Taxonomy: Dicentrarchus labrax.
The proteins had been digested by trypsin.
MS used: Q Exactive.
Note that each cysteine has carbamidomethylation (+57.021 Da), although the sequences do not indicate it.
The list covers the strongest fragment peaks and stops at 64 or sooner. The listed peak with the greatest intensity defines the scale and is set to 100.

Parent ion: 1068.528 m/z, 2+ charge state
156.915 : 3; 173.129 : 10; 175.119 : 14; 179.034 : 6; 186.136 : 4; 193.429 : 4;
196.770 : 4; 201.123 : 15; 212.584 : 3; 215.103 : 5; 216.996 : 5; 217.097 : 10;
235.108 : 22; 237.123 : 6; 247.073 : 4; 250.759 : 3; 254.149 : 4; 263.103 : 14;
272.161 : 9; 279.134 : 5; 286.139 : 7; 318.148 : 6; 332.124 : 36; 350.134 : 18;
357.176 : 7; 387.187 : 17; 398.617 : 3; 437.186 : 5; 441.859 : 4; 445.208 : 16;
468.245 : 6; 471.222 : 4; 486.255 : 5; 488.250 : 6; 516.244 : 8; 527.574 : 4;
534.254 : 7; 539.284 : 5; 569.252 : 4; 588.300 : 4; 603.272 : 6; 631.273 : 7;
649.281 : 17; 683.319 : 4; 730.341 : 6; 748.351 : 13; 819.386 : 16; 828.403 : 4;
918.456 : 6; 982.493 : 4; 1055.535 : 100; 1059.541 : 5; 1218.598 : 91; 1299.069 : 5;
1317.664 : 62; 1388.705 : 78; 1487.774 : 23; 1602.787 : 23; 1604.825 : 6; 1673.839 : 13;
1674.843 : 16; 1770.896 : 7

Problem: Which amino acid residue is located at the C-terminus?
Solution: R, arginine.

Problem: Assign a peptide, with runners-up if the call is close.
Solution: N(deam)FSLADVAVYPSICYLFR 0.99

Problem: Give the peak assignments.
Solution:
internal SL-CO 173.129
y1 175.119
internal SL 201.123
internal DV 215.103
a2 235.108
internal SLA-H2O 254.149
b2 263.103
internal SLA 272.161
internal ADV 286.139
b3-H2O 332.124
b3 350.134
internal ADVA 357.176
internal SLAD 387.187
internal ICY 437.186
b4-H2O 445.208
b5-H2O 516.244
b5 534.254
b6-H2O 631.273
b6 649.281
b7-H2O 730.341
b7 748.351
b8 819.386
b9 918.456
y8 1055.535
y9 1218.598
y10 1317.664
y11 1388.705
y12 1487.774
y13 1602.787
y14 1673.839
y14 M+1 1674.843

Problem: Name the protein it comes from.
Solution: Glutathione S-transferase rho (A0A8P4G7K0), residues 141 to 158.

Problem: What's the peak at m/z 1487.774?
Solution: m/z 1487.774 represents y12, namely the last 12 residues (VAVYPSICYLFR), charge 1+.

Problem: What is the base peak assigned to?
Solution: m/z 1055.535 = y8; the last 8 residues (PSICYLFR), charge 1+.